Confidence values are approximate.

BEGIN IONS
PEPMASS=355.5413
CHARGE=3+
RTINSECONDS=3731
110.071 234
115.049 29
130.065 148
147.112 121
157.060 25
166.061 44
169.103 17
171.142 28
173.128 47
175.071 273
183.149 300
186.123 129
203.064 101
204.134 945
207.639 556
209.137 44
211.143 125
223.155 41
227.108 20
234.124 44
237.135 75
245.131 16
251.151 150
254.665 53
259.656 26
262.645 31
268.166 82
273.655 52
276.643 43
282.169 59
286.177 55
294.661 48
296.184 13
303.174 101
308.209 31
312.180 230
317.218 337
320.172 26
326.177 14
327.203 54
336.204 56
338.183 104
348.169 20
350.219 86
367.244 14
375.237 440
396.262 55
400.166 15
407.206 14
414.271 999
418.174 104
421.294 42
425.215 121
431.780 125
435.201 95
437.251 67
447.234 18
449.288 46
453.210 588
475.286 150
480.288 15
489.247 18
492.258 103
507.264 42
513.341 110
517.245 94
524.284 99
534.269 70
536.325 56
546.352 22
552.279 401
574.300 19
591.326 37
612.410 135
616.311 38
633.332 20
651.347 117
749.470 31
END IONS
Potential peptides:
#1 DSLHVVPLGK [50%]
#2 DSLHVVPIGK [50%]
Leucine and isoleucine cannot be told apart here.
Annotated peaks, assuming the first:
  110.071 imm(H)
  147.112 y(1)
  175.071 a(2)
  183.149 int. PL-CO
  186.123 y(2)-H2O
  203.064 b(2)
  204.134 y(2)
  207.639 y(4) 2+
  211.143 int. PL
  223.155 int. LH-CO
  227.108 b(4) 2+
  237.135 int. HV
  251.151 int. LH
  268.166 int. PLG
  276.643 b(5) 2+
  317.218 y(3)
  320.172 int. SLH-H2O
  326.177 b(6) 2+
  336.204 int. HVV
  338.183 int. SLH
  350.219 int. LHV
  375.237 y(7) 2+
  396.262 y(4)-H2O
  414.271 y(4)
  425.215 a(4)
  431.780 y(8) 2+
  435.201 b(4)-H2O
  437.251 int. SLHV
  449.288 int. LHVV
  453.210 b(4)
  513.341 y(5)
  524.284 a(5)
  534.269 b(5)-H2O
  552.279 b(5)
  612.410 y(6)
  633.332 b(6)-H2O
  651.347 b(6)
  749.470 y(7)

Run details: The sample comes from Heligmosomoides polygyrus bakeri. Conditions of this sample: material: excretory-secretory products; time: L4 stage (6 days post infection). The proteins underwent trypsin digestion. Spectra from LTQ Orbitrap Elite.